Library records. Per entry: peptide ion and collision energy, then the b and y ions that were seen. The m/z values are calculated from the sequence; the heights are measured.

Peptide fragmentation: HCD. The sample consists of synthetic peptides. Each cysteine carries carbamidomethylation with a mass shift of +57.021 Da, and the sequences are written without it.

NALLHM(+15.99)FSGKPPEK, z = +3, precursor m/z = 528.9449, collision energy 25
147.113 7 y1
186.087 27 b2
299.171 21 b3
371.708 1 y7 2+
373.208 1 y3
412.255 3 b4
470.261 16 y4
518.760 6 y9 2+
549.314 1 b5
587.290 42 y10 2+
643.832 70 y11 2+
655.377 6 y6
696.350 1 b6
700.374 100 y12 2+
719.861 8 b13 2+
735.892 20 y13 2+
742.409 5 y7
889.478 4 y8
1036.513 3 y9

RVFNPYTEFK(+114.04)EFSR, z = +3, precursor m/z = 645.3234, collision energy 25
175.119 7 y1
262.151 13 y2
307.674 21 b5 2+
389.206 12 b6 2+
390.704 13 y5 2+
403.245 8 b3
409.219 16 y3
439.730 24 b7 2+
464.238 36 y6 2+
517.288 100 b4
528.759 10 y7 2+
538.262 38 y4
579.283 51 y8 2+
614.341 4 b5
698.854 10 b10 2+
709.341 11 y10 2+
763.375 6 b11 2+
777.404 28 b6
780.400 37 y5
878.452 16 b7
880.426 6 b13 2+
927.468 39 y6
1007.495 29 b8
1056.511 37 y7
1154.563 10 b9
1157.559 67 y8

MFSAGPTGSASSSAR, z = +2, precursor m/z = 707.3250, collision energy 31
175.119 5 y1
246.156 2 y2
279.116 30 b2
333.188 2 y3
366.148 22 b3
412.199 1 y9 2+
420.220 5 y4
437.185 1 b4
460.725 29 y10 2+
489.236 18 y11 2+
494.207 2 b5
507.252 12 y5
524.755 3 y12 2+
568.271 5 y13 2+
578.289 13 y6
641.805 3 y14 2+
665.321 18 y7
722.343 38 y8
823.390 20 y9
920.443 87 y10
977.465 100 y11
1048.502 30 y12
1135.534 55 y13
1282.602 5 y14

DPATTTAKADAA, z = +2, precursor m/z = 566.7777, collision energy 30
161.092 16 y2
213.087 76 b2
284.124 93 b3
385.172 54 b4
475.251 20 y5
509.264 24 y11 2+
522.254 16 b11 2+
546.288 28 y6
647.336 43 y7
748.384 100 y8
849.431 76 y9
920.468 38 y10
972.463 15 b10